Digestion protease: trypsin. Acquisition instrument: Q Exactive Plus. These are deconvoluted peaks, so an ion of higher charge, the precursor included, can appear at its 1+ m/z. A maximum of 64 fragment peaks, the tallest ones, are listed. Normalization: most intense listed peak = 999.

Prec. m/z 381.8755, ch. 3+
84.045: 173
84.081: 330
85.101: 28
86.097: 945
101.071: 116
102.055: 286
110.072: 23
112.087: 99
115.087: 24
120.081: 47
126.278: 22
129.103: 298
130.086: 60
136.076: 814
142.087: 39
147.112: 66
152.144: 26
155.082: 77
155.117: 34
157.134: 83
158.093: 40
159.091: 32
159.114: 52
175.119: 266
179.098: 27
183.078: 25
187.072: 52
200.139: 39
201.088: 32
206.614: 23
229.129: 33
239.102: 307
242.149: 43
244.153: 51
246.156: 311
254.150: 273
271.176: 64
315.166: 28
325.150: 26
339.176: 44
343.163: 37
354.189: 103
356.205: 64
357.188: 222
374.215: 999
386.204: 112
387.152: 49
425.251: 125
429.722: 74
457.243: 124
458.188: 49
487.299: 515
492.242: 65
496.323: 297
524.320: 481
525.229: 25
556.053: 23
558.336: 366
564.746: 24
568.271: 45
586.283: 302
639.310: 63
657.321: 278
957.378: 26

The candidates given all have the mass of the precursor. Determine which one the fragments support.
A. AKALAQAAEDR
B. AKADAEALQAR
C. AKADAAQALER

Select B (AKADAEALQAR). Matches among the b and y ions: 3 for A, 12 for B and 5 for C.

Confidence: 99%
Marked peaks:
- 374.22: y3
- 86.10: imm(L/I)
- 487.30: y4
- 558.34: y5
- 84.08: imm(K-17)
- 246.16: y2
- 586.28: b6
- 102.06: imm(E)
- 657.32: b7
- 254.15: b3-17
- 175.12: y1
- 357.19: y3-17
- 84.05: imm(E-18)
- 457.24: b5
- 101.07: imm(Q)
- 386.20: b4
- 112.09: imm(R-17)
- 271.18: b3
- 356.21: y3-18
- 639.31: b7-18
- 187.07: internal AD
- 244.15: y4(2+)
- 387.15: internal ADAE
- 568.27: b6-18
- 242.15: internal LQ
- 158.09: y1-17
- 200.14: b2
- 229.13: y2-17
- 201.09: internal AE
- 315.17: internal KAD
- 179.10: y3-17(2+)
- 183.08: internal AE-18